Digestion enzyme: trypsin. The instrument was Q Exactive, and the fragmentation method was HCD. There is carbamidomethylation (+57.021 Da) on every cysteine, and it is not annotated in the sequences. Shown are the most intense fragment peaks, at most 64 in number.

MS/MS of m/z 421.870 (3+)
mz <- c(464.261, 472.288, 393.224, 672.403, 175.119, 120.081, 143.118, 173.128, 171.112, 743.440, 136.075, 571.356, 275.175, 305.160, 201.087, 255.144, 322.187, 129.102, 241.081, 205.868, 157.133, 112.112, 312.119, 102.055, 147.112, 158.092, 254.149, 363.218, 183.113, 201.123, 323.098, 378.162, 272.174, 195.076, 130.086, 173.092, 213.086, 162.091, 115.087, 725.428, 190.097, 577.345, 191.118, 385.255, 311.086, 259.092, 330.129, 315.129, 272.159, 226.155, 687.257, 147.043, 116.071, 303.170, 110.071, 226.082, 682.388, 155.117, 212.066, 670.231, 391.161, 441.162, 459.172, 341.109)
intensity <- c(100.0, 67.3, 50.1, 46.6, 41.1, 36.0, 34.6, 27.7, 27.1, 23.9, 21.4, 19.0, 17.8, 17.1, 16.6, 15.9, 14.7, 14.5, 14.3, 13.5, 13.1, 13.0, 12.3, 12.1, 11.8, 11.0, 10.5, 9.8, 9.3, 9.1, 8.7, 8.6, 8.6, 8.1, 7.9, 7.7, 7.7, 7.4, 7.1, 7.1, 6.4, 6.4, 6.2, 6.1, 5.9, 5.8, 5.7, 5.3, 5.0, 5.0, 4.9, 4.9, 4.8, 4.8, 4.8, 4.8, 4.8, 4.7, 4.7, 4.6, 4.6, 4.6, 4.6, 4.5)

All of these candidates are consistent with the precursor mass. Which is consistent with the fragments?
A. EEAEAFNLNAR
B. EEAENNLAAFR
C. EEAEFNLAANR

The answer is B. Match counts for b and y ions: 4 for A, 9 for B and 4 for C.

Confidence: 99%
Peaks accounted for: y1 = 175.119 | y2 = 322.187 | y3 = 393.224 | y4 = 464.261 | y5 = 577.345 | b2 = 259.092 | b3 = 330.129 | b4 = 459.172 | b6 = 687.257 | y1-17 = 158.092 | y2-17 = 305.160 | b2-18 = 241.081 | b3-18 = 312.119 | b4-18 = 441.162 | b6-17 = 670.231 | a1 = 102.055 | int(AEN) = 315.129 | immonium F = 120.081